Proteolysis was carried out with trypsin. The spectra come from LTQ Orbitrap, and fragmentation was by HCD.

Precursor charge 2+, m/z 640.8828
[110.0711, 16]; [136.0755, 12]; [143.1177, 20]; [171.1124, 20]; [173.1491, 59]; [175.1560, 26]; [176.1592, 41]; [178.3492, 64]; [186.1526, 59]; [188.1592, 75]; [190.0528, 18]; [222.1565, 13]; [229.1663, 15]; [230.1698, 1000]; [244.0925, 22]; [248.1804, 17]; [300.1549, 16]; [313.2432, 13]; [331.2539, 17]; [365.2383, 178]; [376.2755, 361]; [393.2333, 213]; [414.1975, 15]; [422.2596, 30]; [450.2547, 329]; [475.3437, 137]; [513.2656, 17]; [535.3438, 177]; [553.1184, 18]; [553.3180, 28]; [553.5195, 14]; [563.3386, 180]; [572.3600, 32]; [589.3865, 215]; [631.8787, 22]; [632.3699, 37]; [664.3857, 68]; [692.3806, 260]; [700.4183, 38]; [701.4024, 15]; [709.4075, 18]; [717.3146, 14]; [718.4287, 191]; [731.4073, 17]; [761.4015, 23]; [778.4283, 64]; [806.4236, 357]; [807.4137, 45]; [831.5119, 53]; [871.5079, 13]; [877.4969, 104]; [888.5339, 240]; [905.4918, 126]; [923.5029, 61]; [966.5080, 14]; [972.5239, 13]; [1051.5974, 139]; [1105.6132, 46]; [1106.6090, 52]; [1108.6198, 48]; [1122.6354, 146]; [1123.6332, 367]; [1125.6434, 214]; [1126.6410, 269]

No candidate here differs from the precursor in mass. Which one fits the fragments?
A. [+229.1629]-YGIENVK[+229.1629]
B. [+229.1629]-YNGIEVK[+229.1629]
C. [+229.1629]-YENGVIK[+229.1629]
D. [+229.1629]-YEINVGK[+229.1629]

A, sequence [+229.1629]-YGIENVK[+229.1629]. b and y ions matched in the spectrum: 12 for A, 6 for B, 4 for C and 4 for D.

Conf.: very strong
Annotation: 230.17 [tag ion]; 376.28 [y1]; 806.42 [b5]; 450.25 [b2]; 692.38 [b4]; 888.53 [y6]; 589.39 [y3]; 393.23 [b1]; 718.43 [y4]; 563.34 [b3]; 365.24 [a1]; 535.34 [a3]; 475.34 [y2]; 905.49 [b6]; 877.50 [a6]; 664.39 [a4]; 778.43 [a5]; 831.51 [y5]; 700.42 [y4-H2O]; 632.37 [parent-NH3^2]; 572.36 [y3-NH3]; 422.26 [a2]; 244.09 [int. EN]; 631.88 [parent-H2O^2]; 171.11 [int. GI]; 143.12 [int. GI-CO]; 300.15 [int. GIE]; 701.40 [y4-NH3]; 414.20 [int. GIEN]; 871.51 [y6-NH3]; 136.08 [imm. Y]